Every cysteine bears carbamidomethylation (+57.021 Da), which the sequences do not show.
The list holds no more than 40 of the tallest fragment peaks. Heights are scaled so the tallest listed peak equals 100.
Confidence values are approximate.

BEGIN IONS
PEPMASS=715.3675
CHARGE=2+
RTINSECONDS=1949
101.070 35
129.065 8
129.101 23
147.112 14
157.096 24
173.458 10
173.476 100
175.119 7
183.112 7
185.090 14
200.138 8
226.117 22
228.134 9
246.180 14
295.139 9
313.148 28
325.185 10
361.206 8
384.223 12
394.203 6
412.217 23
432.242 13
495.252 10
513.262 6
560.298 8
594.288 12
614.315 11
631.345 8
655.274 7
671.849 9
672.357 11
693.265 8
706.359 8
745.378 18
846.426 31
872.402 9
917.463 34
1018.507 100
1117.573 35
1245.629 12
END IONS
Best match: SPQVTATNAQADVK, 0.99
Modified residues: none
Precursor error: -0.3 ppm
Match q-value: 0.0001
Residues the ladder does not order: none
Fragment matches:
ion	m/z
y10	1018.507
imm Q	101.070
y11	1117.573
y9	917.463
y8	846.426
b3	313.148
a2	157.096
b4	412.217
y1-18	129.101
internal PQ	226.117
y7	745.378
y1	147.112
b2	185.090
y2	246.180
y4	432.242
y12	1245.629
a4	384.223
y6-17	614.315
internal PQV	325.185
b5-18	495.252
y13^2	671.849
b3-18	295.139
internal QV	228.134
precursor-18^2	706.359
y5	560.298
y3	361.206
y6	631.345
internal QV-28	200.138
b4-18	394.203
b5	513.262

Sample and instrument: Sample species: Labeo rohita. Recorded for this sample: material: intestine tissue; treatment: vehicle (PBS injection); time: 48 hours post infection. Proteolysis was carried out with trypsin. MS instrument: Orbitrap Fusion | fragmentation: HCD.